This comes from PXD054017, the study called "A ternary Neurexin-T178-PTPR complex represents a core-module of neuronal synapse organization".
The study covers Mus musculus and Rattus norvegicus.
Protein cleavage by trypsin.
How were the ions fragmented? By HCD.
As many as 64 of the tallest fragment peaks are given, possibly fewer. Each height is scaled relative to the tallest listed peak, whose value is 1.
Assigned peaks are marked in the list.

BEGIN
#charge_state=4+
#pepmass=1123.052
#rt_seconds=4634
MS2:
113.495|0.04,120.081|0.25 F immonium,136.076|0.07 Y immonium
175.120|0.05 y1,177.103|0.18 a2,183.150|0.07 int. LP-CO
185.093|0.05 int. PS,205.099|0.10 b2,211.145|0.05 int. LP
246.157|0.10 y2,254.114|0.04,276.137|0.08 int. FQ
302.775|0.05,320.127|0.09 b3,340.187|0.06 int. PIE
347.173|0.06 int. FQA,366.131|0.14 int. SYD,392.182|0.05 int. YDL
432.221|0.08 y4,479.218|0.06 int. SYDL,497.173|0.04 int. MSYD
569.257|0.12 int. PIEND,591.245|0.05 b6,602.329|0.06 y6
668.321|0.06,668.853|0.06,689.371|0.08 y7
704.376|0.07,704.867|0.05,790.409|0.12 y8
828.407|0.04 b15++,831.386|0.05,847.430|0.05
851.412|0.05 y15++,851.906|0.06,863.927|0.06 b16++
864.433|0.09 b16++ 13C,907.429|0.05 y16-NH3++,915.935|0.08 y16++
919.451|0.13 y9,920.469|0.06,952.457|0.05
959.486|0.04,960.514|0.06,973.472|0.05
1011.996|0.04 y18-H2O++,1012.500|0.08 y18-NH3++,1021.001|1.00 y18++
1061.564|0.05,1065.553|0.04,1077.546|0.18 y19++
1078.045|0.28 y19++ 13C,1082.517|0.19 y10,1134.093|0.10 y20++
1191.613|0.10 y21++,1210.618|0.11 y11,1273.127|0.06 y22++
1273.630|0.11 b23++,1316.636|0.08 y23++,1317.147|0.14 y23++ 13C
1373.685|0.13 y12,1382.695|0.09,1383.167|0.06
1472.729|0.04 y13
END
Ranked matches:
- GFDPSSPVLHELTFQAMSYDLLPIENDVYKYETSGIGEAR (prob. 99%)
Chemical formula: C202H302N48O66S
Explained intensity: 84%
Backbone bonds with an ion: 25 of 39
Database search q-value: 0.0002
Measured neutral mass: 4488.179 Da